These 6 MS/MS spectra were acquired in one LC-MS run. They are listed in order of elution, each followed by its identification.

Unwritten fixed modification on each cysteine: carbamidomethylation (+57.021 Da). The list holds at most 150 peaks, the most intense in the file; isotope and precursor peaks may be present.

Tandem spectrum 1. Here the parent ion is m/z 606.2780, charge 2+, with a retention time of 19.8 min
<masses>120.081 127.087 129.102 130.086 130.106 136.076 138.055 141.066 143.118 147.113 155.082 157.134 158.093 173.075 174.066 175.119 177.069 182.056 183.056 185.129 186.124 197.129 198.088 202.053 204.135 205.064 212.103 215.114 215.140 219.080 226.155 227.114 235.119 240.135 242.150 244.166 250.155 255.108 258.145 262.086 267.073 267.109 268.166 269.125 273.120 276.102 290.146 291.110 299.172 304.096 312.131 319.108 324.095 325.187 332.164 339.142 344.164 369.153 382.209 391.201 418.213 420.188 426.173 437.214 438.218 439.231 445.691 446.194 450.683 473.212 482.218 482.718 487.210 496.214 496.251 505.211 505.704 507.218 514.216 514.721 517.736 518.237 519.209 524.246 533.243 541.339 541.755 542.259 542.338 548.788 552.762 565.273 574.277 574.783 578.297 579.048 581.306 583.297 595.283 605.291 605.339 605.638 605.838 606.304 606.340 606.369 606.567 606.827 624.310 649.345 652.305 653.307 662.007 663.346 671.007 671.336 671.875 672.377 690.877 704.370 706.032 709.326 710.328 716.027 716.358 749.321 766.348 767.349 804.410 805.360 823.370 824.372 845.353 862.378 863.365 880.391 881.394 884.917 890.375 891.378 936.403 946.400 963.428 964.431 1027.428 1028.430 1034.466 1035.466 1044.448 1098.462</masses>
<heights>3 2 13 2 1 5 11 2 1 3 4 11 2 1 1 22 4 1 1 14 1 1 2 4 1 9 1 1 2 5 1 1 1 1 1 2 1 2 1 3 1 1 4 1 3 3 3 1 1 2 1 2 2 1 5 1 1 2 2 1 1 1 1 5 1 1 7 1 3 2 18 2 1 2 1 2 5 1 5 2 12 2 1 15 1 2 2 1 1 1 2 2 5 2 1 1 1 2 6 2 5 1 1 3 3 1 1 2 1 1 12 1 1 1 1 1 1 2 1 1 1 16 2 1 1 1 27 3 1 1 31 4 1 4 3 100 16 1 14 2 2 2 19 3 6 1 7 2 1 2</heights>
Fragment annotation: y1 (175.12); y2 (290.15); y3 (437.21); y4 (524.25); y5 (595.28); y6 (652.31); y7 (709.33); y8 (766.35); y9 (823.37); y10 (880.39); y11 (1027.43); y11²⁺ (514.22); y12 (1098.46); b2 (185.13); b3 (332.16); y1-NH3 (158.09); y2-NH3 (273.12); y3-NH3 (420.19); y4-NH3 (507.22); y8-NH3 (749.32); y9-H2O (805.36); y10-H2O (862.38); y10-NH3 (863.37); y11-CH4SO (963.43); y11-CH4SO²⁺ (482.22); y11-H2O²⁺ (505.21); y11-NH3²⁺ (505.70); y12-CH4SO (1034.47); b3-CH4SO (268.17); b4-CH4SO (325.19); b5-CH4SO (382.21); b6-CH4SO (439.23); b7-CH4SO (496.25); b9-CH4SO (624.31); a2 (157.13); precursor-CH4SO²⁺ (574.28); M[Oxidation]G-CO internal (177.07); M[Oxidation]G internal (205.06); AM[Oxidation] internal (219.08); M[Oxidation]GG internal (262.09); AM[Oxidation]G internal (276.10); M[Oxidation]GGG internal (319.11); F immonium (120.08); y3+i (438.22); y11-CH4SO²⁺+i (482.72); y11²⁺+i (514.72); precursor-CH4SO²⁺+i (574.78); y6+i (653.31); y7+i (710.33); y8+i (767.35); y9+i (824.37); y10+i (881.39); y11-CH4SO+i (964.43); y11+i (1028.43); y12-CH4SO+i (1035.47)
Peptide candidates:
  LAM[Oxidation]GGGGGASFDR	confident
PTMs: oxidation on M3
Calculated monoisotopic mass: 1210.5401 Da
Protein's organism: Homo sapiens

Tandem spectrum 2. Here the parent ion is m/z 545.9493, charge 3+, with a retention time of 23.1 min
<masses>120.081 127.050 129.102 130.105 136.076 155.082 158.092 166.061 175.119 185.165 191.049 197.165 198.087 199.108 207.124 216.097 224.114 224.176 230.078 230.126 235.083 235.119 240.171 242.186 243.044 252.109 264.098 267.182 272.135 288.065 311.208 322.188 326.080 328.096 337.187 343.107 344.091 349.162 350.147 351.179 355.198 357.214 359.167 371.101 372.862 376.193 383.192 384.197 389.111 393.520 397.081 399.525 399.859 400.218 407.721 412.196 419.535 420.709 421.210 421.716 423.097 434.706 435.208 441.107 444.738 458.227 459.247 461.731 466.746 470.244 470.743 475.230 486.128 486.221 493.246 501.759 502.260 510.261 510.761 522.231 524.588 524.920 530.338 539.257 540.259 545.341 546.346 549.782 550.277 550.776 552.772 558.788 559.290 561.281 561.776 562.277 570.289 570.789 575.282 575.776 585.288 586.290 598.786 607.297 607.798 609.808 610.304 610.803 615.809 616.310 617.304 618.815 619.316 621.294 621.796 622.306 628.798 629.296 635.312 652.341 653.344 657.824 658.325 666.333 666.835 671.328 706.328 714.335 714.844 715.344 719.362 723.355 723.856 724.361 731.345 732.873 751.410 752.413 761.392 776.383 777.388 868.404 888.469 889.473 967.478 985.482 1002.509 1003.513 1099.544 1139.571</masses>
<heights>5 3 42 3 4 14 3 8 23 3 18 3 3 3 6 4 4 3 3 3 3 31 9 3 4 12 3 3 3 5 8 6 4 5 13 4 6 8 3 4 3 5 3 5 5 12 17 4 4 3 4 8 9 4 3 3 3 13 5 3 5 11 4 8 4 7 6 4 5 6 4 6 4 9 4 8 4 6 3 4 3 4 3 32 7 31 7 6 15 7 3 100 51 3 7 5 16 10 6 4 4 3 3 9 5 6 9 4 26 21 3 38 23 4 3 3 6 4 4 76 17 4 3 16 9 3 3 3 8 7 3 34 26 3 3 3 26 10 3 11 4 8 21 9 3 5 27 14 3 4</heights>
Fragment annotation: y1 (175.12); y3 (376.19); y4 (539.26); y5 (652.34); y6 (751.41); y7 (888.47); y7²⁺ (444.74); y8 (1002.51); y8²⁺ (501.76); y9 (1139.57); y9²⁺ (570.29); y10²⁺ (618.82); y12²⁺ (732.87); b3 (400.22); y1-NH3 (158.09); y2-NH3 (272.14); y3-NH3 (359.17); y4-NH3 (522.23); y5-NH3 (635.31); y8-NH3 (985.48); y8-NH3²⁺ (493.25); y9-H2O²⁺ (561.28); y9-NH3²⁺ (561.78); y10-H2O²⁺ (609.81); y10-NH3²⁺ (610.30); b2-H2O (267.18); b3-NH3 (383.19); b5-NH3 (617.30); b6-NH3 (731.35); b7-NH3 (868.40); b7-NH3²⁺ (434.71); b8-NH3 (967.48); PHN internal (349.16); DPH internal (350.15); NHV internal (351.18); PHNH internal (486.22); PHNHV internal (585.29); Y immonium (136.08); b3-NH3+i (384.20); b7-NH3²⁺+i (435.21); y8²⁺+i (502.26); y4+i (540.26); y9-NH3²⁺+i (562.28); y9²⁺+i (570.79); PHNHV internal+i (586.29); y10-NH3²⁺+i (610.80); y10²⁺+i (619.32); y5+i (653.34); y6+i (752.41); y7+i (889.47); y8+i (1003.51)
Peptide candidates:
  [Carbamyl]-KLDPHNHVLYSNR	confident
PTMs: carbamylation on the N-terminus
Calculated monoisotopic mass: 1634.8277 Da
Protein's organism: Homo sapiens

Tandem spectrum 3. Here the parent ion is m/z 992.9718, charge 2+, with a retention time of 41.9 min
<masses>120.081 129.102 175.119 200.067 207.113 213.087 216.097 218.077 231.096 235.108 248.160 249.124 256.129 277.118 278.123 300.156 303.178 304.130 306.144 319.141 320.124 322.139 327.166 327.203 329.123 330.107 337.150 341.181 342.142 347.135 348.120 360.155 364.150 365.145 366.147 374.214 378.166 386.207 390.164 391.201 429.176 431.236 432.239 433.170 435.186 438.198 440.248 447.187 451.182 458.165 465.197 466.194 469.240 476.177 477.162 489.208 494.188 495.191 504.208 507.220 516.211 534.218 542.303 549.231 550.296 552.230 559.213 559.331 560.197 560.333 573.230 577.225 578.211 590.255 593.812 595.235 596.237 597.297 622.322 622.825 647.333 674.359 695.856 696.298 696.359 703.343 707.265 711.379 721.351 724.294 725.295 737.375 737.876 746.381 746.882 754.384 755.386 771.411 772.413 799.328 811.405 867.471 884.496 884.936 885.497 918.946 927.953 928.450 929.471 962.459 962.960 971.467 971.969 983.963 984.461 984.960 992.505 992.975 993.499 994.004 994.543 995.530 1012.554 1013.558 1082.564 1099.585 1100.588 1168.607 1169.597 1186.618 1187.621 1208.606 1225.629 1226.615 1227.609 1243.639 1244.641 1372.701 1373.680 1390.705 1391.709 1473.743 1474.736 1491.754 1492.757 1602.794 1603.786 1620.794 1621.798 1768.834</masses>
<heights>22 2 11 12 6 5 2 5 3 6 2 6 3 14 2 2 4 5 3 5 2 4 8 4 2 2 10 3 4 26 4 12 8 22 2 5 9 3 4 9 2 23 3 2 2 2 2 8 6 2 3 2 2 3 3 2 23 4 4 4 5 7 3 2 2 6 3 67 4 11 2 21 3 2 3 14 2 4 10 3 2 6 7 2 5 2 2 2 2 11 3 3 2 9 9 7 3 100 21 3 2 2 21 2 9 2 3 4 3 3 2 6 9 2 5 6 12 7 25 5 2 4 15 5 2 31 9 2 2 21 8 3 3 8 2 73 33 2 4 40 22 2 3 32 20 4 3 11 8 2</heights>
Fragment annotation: y1 (175.12); y2 (303.18); y3 (374.21); y4 (431.24); y5 (559.33); y6 (674.36); y7 (771.41); y8 (884.50); y9 (1012.55); y10 (1099.59); y10²⁺ (550.30); y11 (1186.62); y11²⁺ (593.81); y12 (1243.64); y12²⁺ (622.32); y13 (1390.71); y13²⁺ (695.86); y14 (1491.75); y14²⁺ (746.38); y15 (1620.79); y17²⁺ (927.95); b2 (218.08); b3 (365.15); b4 (494.19); b5 (595.24); b7 (799.33); y5-NH3 (542.30); y7-NH3 (754.38); y8-NH3 (867.47); y9-NH3 (995.53); y10-NH3 (1082.56); y11-H2O (1168.61); y12-H2O (1225.63); y12-NH3 (1226.62); y13-H2O (1372.70); y13-NH3 (1373.68); y14-H2O (1473.74); y14-NH3 (1474.74); y14-H2O²⁺ (737.38); y15-H2O (1602.79); y17-H2O²⁺ (918.95); b2-H2O (200.07); b3-H2O (347.14); b4-H2O (476.18); b5-H2O (577.23); b6-H2O (724.29); a3 (337.15); a4 (466.19); precursor-H2O²⁺ (983.96); precursor-NH3²⁺ (984.46); precursor²⁺ (992.98); SF-CO internal (207.11); PD internal (213.09); SQ internal (216.10); ET internal (231.10); SF internal (235.11); TF internal (249.12); FE internal (277.12); TFG internal (306.14); PDK internal (341.18); FET-H2O internal (360.16); SFE internal (364.15); FET internal (378.17); ETFG internal (435.19); SFET internal (465.20); PDKGA internal (469.24); PDKGAQ internal (597.30); F immonium (120.08); FE internal+i (278.12); b3+i (366.15); y4+i (432.24); b4+i (495.19); y5+i (560.33); b5+i (596.24); y12²⁺+i (622.83); y13²⁺+i (696.36); b6-H2O+i (725.30); y14-H2O²⁺+i (737.88); y14²⁺+i (746.88); y7-NH3+i (755.39); y7+i (772.41); y8+i (885.50); y17²⁺+i (928.45); precursor-NH3²⁺+i (984.96); y9+i (1013.56); y10+i (1100.59); y11+i (1187.62); y12-NH3+i (1227.61); y12+i (1244.64); y13+i (1391.71); y14+i (1492.76); y15-H2O+i (1603.79); y15+i (1621.80)
Peptide candidates:
  [Carbamyl]-SSFETFGSSQLPDKGAQR	confident
PTMs: carbamylation on the N-terminus
Calculated monoisotopic mass: 1983.9286 Da
Protein's organism: Homo sapiens

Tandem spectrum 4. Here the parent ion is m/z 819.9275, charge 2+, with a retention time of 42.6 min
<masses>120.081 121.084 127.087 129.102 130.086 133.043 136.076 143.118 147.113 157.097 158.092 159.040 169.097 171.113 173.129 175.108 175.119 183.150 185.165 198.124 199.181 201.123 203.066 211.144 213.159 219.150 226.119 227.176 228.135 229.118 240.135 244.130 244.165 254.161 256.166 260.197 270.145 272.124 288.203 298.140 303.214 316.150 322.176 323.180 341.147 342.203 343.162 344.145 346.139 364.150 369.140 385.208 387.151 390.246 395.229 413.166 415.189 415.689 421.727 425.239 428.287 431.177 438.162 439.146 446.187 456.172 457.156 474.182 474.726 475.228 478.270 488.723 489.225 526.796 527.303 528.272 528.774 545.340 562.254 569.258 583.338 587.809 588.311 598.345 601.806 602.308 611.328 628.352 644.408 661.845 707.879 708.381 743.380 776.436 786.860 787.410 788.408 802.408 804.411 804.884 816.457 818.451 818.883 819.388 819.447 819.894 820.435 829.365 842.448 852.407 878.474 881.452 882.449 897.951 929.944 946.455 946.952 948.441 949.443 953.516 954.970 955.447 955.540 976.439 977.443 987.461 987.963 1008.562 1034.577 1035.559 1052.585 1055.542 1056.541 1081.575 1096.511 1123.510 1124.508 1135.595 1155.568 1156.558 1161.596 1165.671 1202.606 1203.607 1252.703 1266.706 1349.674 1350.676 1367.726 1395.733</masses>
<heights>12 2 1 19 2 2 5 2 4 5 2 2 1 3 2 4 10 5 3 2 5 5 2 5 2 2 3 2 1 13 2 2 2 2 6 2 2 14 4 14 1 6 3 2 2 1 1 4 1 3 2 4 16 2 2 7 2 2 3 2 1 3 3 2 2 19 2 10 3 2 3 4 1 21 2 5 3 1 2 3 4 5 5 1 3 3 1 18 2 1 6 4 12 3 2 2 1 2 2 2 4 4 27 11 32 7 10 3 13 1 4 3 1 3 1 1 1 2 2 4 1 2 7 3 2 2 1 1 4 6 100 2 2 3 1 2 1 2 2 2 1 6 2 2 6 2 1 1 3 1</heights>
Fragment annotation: y1 (175.12); y2 (303.21); y3 (390.25); y5 (628.35); y6 (743.38); y7 (842.45); y7²⁺ (421.73); y8 (955.54); y8²⁺ (478.27); y9 (1052.59); y9²⁺ (526.80); y10 (1165.67); y10²⁺ (583.34); y11 (1252.70); y12 (1367.73); b1 (159.04); b2 (272.12); b3 (387.15); b4 (474.18); y1-NH3 (158.09); y5-NH3 (611.33); y9-H2O (1034.58); y9-NH3 (1035.56); b3-H2O (369.14); b4-H2O (456.17); b4-NH3 (457.16); b5-H2O (569.26); a2 (244.13); a4 (446.19); SL-CO internal (173.13); LP-CO internal (183.15); LV-CO internal (185.17); SL internal (201.12); DS internal (203.07); LP internal (211.14); LV internal (213.16); LD internal (229.12); LDS-H2O internal (298.14); LDS internal (316.15); PLVD internal (425.24)
Peptide candidates:
  [Carbamyl]-N[Deamidated]LDSLPLVDTHSKR	confident
PTMs: carbamylation on the N-terminus and deamidation on N1
Calculated monoisotopic mass: 1637.8373 Da
Protein's organism: Homo sapiens

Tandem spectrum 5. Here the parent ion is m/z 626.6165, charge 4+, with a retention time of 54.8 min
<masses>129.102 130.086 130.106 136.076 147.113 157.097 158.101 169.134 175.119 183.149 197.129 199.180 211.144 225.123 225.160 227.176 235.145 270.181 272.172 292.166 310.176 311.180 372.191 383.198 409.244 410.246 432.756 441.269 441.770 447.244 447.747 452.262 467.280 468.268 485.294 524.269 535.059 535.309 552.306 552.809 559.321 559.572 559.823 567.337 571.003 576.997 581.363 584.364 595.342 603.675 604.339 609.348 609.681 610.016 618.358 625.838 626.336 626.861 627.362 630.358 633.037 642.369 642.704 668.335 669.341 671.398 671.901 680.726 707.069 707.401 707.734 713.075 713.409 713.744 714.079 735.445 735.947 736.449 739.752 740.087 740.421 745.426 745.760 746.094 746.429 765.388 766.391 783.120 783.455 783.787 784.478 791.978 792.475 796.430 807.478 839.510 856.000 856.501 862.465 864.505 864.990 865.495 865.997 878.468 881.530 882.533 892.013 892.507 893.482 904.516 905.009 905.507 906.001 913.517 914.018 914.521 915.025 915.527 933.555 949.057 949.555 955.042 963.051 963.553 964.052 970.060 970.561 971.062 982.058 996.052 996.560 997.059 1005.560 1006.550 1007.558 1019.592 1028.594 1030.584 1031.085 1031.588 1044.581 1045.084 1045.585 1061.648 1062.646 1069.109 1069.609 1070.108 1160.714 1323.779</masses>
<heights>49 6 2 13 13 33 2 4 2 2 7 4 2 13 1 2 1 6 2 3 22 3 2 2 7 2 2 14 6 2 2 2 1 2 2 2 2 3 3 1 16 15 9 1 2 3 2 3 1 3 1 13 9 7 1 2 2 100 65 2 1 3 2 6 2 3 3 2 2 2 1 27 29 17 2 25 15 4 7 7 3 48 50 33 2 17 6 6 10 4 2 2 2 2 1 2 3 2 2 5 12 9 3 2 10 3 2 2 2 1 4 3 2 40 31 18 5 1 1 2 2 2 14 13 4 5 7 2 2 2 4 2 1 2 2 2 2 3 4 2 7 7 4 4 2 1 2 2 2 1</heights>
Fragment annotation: y1 (147.11); y2 (310.18); y3 (409.24); y4 (524.27); y7 (862.47); y11²⁺ (671.40); y12²⁺ (735.45); y15²⁺ (892.01); y16²⁺ (970.06); y17³⁺ (680.73); y18²⁺ (1069.11); y18³⁺ (713.08); y18⁴⁺ (535.06); y19³⁺ (745.43); y19⁴⁺ (559.32); y20³⁺ (783.12); b1 (157.10); b2 (270.18); b11²⁺ (630.36); y1-NH3 (130.09); y2-H2O (292.17); y11-H2O (1323.78); a1 (129.10); LP-CO internal (183.15); LP internal (211.14); PPTR internal (452.26); PTRPTD internal (668.34); Y immonium (136.08); a1+i (130.11); b1+i (158.10); y2+i (311.18); y3+i (410.25); y18⁴⁺+i (535.31); y19⁴⁺+i (559.57); y19⁴⁺+2i (559.82); PTRPTD internal+i (669.34); y11²⁺+i (671.90); y18³⁺+i (713.41); y18³⁺+2i (713.74); y18³⁺+3i (714.08); y12²⁺+i (735.95); y12²⁺+2i (736.45); y19³⁺+i (745.76); y19³⁺+2i (746.09); y19³⁺+3i (746.43); y20³⁺+i (783.46); y20³⁺+2i (783.79); y15²⁺+i (892.51); y16²⁺+i (970.56); y16²⁺+2i (971.06); y18²⁺+i (1069.61); y18²⁺+2i (1070.11)
Peptide candidates:
  [Carbamyl]-ILPPTRPTDKPLRLPLQDVYK	confident
PTMs: carbamylation on the N-terminus
Calculated monoisotopic mass: 2502.4322 Da

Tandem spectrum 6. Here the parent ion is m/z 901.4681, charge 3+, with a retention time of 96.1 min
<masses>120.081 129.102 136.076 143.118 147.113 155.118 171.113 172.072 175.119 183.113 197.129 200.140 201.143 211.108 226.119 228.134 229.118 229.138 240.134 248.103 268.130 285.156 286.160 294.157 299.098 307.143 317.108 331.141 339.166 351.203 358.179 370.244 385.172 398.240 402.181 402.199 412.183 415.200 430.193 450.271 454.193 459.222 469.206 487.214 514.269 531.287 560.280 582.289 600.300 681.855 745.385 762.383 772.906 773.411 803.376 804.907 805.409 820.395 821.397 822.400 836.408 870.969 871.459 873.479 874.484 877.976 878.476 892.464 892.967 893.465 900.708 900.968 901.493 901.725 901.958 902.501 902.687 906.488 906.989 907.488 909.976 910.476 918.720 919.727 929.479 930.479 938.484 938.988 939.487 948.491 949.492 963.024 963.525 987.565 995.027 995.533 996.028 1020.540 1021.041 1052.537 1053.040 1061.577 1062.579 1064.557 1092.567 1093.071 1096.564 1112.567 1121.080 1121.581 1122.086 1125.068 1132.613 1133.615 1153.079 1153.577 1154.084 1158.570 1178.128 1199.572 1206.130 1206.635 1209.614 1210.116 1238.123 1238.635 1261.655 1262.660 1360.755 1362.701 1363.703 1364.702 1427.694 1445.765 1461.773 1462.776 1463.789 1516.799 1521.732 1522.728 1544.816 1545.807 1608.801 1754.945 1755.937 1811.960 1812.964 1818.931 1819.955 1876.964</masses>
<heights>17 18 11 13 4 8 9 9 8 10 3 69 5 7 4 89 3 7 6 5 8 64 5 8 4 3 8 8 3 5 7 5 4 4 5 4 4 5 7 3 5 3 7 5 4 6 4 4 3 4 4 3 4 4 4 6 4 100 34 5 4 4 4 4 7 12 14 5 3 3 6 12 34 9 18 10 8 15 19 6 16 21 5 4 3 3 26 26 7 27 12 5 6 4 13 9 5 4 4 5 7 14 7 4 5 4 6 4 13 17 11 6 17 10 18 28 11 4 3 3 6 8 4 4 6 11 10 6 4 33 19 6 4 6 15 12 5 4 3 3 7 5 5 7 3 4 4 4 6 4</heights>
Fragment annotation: y1 (175.12); y6 (560.28); y8 (820.40); y9 (948.49); y10 (1061.58); y10²⁺ (531.29); y11 (1132.61); y12 (1261.66); y13 (1362.70); y13²⁺ (681.86); y14 (1461.77); y15 (1608.80); y15²⁺ (804.91); y17 (1818.93); y17²⁺ (909.98); y18²⁺ (938.48); y19²⁺ (995.03); y20²⁺ (1052.54); y23²⁺ (1153.08); y24²⁺ (1209.61); y25²⁺ (1238.12); b2 (228.13); b3 (285.16); b4 (398.24); y8-NH3 (803.38); y9-H2O (930.48); y15-CH4SO (1544.82); y15-CH4SO²⁺ (772.91); y17-CH4SO (1754.95); y17-CH4SO²⁺ (877.98); y18-CH4SO (1811.96); y18-CH4SO²⁺ (906.49); y18-H2O²⁺ (929.48); y19-CH4SO²⁺ (963.02); y20-CH4SO²⁺ (1020.54); y23-CH4SO²⁺ (1121.08); y25-CH4SO²⁺ (1206.13); b2-NH3 (211.11); b3-NH3 (268.13); b7-NH3 (582.29); a2 (200.14); a4 (370.24); IG-CO internal (143.12); IG internal (171.11); DL internal (229.12); GGSD internal (317.11); PLM[Oxidation] internal (358.18); GPLM[Oxidation] internal (415.20); Y immonium (136.08); a2+i (201.14); b2+i (229.14); b3+i (286.16); y15-CH4SO²⁺+i (773.41); y15²⁺+i (805.41); y8+i (821.40); y8+2i (822.40); y17-CH4SO²⁺+i (878.48); y18-CH4SO²⁺+i (906.99); y18-CH4SO²⁺+2i (907.49); y17²⁺+i (910.48); y18²⁺+i (938.99); y18²⁺+2i (939.49); y9+i (949.49); y19-CH4SO²⁺+i (963.53); y19²⁺+i (995.53); y19²⁺+2i (996.03); y20-CH4SO²⁺+i (1021.04); y20²⁺+i (1053.04); y10+i (1062.58); y23-CH4SO²⁺+i (1121.58); y23-CH4SO²⁺+2i (1122.09); y11+i (1133.62); y23²⁺+i (1153.58); y23²⁺+2i (1154.08); y25-CH4SO²⁺+i (1206.64); y24²⁺+i (1210.12); y25²⁺+i (1238.64); y12+i (1262.66); y13+i (1363.70); y13+2i (1364.70); y14+i (1462.78); y14+2i (1463.79); y15-CH4SO+i (1545.81); y17-CH4SO+i (1755.94); y18-CH4SO+i (1812.96)
Peptide candidates:
  NIGIGGSDLGPLM[Oxidation]VTEALKPYSSGGPR	confident
PTMs: oxidation on M13
Calculated monoisotopic mass: 2701.3745 Da
Protein's organism: Homo sapiens

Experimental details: The sample originates from Homo sapiens. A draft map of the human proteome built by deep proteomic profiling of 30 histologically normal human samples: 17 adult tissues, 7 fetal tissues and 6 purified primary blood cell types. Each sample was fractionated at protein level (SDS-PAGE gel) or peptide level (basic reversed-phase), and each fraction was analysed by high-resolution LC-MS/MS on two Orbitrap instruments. Conditions of this sample: clinical group: histologically normal; time: adult; material: natural killer cells; extract: basic reversed-phase peptide fractionation; method: basic reversed-phase fractionation, LTQ Orbitrap Elite; fraction: 13. Peptide fragmentation: HCD.